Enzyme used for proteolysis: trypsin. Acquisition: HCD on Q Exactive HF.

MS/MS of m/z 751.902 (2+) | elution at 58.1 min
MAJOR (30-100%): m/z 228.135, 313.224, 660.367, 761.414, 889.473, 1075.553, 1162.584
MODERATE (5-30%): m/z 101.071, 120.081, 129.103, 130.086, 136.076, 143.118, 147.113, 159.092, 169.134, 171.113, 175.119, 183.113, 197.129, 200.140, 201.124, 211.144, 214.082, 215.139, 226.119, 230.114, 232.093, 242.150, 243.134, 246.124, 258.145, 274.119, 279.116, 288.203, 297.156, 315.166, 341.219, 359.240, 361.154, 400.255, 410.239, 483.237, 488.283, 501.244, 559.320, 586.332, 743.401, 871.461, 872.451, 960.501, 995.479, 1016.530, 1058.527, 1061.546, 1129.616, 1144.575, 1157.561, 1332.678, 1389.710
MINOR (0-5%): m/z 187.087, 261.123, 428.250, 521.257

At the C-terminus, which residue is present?
Arginine, i.e. R.

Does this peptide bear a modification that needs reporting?
No, none.

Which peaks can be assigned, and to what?
101.071 imm(Q), 143.118 a(2), 159.092 imm(W), 171.113 b(2), 175.119 y(1), 183.113 internal LS-H2O, 200.140 a(3), 201.124 internal LS, 228.135 b(3), 230.114 internal QT, 246.124 internal SW-CO, 258.145 internal GLS, 274.119 internal SW, 288.203 y(2), 313.224 a(4), 315.166 internal GGLS, 341.219 b(4), 359.240 y(3), 400.255 a(5), 410.239 b(5)-H2O, 428.250 b(5), 488.283 y(4), 559.320 y(5), 660.367 y(6), 761.414 y(7), 871.461 y(8)-H2O, 872.451 y(8)-NH3, 889.473 y(8), 1058.527 y(9)-NH3, 1075.553 y(9), 1162.584 y(10), 1389.710 y(13)

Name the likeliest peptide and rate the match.
IGGLSWQTTAEALR (99%)

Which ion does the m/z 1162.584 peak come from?
At m/z 1162.584: y(10), corresponding to the last 10 residues (SWQTTAEALR), charge 1+.